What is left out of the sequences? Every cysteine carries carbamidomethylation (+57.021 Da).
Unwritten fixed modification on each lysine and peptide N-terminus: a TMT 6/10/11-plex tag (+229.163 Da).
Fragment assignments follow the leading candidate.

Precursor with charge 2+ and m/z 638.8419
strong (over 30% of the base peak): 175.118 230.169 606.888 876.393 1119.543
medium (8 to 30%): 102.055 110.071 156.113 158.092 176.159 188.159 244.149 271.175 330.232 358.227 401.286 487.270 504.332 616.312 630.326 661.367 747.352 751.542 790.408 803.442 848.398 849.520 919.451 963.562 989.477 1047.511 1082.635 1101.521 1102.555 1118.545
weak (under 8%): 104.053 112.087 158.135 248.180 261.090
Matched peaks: 175.118 is y1 | 401.286 is y3 | 661.367 is y5 | 790.408 is y6 | 919.451 is y7 | 358.227 is b1 | 487.270 is b2 | 616.312 is b3 | 747.352 is b4 | 876.393 is b5 | 989.477 is b6 | 1102.555 is b7 | 158.092 is y1-NH3 | 271.175 is y2-NH3 | 330.232 is a1 | 848.398 is a5 | 630.326 is p-NH3^2 | 261.090 is EM internal | 102.055 is imm. E | 104.053 is imm. M | 112.087 is imm. R-NH3 | 230.169 is intact tag
Putative peptide: QEEMEILR [confident]
Explained intensity: 58% | Bonds covered: 7 of 7 | Protein's organism: Nematostella vectensis | Residues whose order the peaks leave open: none

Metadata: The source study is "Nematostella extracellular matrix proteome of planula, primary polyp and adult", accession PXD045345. Derived from Nematostella vectensis. Sample conditions: material: decellularized mesoglea (extracellular matrix). Digest: trypsin. MS/MS acquired on Q Exactive.